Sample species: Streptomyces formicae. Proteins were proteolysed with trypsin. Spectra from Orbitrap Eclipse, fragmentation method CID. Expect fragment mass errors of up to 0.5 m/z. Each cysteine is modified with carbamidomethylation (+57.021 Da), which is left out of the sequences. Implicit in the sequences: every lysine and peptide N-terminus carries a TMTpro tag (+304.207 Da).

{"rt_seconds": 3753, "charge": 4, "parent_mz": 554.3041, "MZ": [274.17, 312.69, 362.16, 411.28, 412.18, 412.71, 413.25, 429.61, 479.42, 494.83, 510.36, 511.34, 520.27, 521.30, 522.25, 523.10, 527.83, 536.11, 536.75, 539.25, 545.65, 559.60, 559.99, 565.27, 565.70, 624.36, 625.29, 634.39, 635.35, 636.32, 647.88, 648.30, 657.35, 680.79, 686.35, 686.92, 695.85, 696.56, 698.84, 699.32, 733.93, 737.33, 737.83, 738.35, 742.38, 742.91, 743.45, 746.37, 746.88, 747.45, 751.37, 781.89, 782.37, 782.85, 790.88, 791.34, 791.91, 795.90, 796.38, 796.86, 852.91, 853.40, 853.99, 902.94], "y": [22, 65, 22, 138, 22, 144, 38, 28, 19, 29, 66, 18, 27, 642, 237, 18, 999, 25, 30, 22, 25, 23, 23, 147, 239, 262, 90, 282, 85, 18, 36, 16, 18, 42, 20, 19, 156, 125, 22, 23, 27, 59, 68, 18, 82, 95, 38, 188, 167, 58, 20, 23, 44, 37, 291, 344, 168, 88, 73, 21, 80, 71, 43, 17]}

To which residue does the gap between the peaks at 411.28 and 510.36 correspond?
That is a gap of 99.08, so it matches valine (V) (residue mass 99.07).

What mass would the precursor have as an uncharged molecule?
The value is 2213.187 Da, the product of (m/z − 1.00728) and 4.

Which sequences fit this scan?
1) TDIPSFRPGDTVNVHVR [99%]

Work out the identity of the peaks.
274.17 -> y2, 411.28 -> y3, 412.18 -> y3 13C, 412.71 -> y7++, 510.36 -> y4, 511.34 -> y4 13C, 521.30 -> b2, 522.25 -> b2 13C, 527.83 -> y14+++, 565.70 -> y15+++, 624.36 -> y5, 634.39 -> b3, 635.35 -> b3 13C, 695.85 -> b10++, 698.84 -> y12++, 742.38 -> y13++, 746.37 -> b11++, 791.34 -> y14++, 795.90 -> b12++, 852.91 -> b13++

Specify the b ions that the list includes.
b2, b3, b10, b11, b12 and b13.

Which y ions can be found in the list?
y2, y3, y4, y5, y7, y12, y13, y14 and y15.

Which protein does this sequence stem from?
Large ribosomal subunit protein bL19 (rplS, A0A291QGZ9), residues 15 to 31.

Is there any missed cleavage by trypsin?
Missed sites: 0.